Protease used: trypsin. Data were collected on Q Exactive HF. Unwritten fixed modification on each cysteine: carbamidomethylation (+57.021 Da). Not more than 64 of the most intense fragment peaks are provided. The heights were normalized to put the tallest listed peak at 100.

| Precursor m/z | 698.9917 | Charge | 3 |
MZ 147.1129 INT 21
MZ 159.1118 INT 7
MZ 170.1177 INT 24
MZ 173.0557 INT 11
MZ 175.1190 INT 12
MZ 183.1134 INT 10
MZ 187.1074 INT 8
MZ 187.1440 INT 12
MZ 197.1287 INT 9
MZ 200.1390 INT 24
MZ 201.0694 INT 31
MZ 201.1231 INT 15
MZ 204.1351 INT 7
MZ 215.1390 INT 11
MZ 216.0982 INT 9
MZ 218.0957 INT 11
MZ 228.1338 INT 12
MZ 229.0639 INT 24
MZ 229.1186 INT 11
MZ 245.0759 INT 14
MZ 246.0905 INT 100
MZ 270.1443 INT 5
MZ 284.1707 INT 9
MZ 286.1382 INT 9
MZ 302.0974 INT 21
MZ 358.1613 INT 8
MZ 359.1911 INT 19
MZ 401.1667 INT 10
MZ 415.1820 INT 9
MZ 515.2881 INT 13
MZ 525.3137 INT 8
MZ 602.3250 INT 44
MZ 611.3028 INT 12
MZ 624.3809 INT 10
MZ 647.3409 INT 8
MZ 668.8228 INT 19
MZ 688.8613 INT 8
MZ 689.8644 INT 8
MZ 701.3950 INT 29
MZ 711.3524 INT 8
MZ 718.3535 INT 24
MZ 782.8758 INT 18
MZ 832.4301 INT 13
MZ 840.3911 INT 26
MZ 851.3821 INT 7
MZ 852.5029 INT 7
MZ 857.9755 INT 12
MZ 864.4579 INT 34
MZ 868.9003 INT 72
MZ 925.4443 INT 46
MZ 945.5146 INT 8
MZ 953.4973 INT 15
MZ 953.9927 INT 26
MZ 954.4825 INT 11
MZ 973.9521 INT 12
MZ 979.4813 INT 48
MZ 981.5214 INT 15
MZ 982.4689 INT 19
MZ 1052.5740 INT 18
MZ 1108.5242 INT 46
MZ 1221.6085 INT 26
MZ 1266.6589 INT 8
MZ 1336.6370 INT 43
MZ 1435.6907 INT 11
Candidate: MNLGDEVDLEDYVSRPDK
Probability correct: 99%
Mods: none | Theoretical neutral mass: 2093.9575 Da | Share of listed intensity explained: 73% | Stretches of unproven order: L3-G4, P16-D17
Matched peaks: 147.1129 y1, 359.1911 y3, 515.2881 y4, 602.3250 y5, 701.3950 y6, 864.4579 y7, 979.4813 y8, 1108.5242 y9, 1221.6085 y10, 611.3028 y10++, 1336.6370 y11, 668.8228 y11++, 1435.6907 y12, 718.3535 y12++, 782.8758 y13++, 840.3911 y14++, 925.4443 y16++, 982.4689 y17++, 246.0905 b2, 868.9003 b15++, 973.9521 y17-NH3++, 229.0639 b2-NH3, 218.0957 a2, 159.1118 internal VS-CO, 173.0557 internal GD, 187.1074 internal VS, 200.1390 internal NL-CO, 201.1231 internal EV-CO, 228.1338 internal NL, 229.1186 internal EV, 245.0759 internal DE, 286.1382 internal LGD, 302.0974 internal GDE, 358.1613 internal DLE, 401.1667 internal GDEV, 415.1820 internal LGDE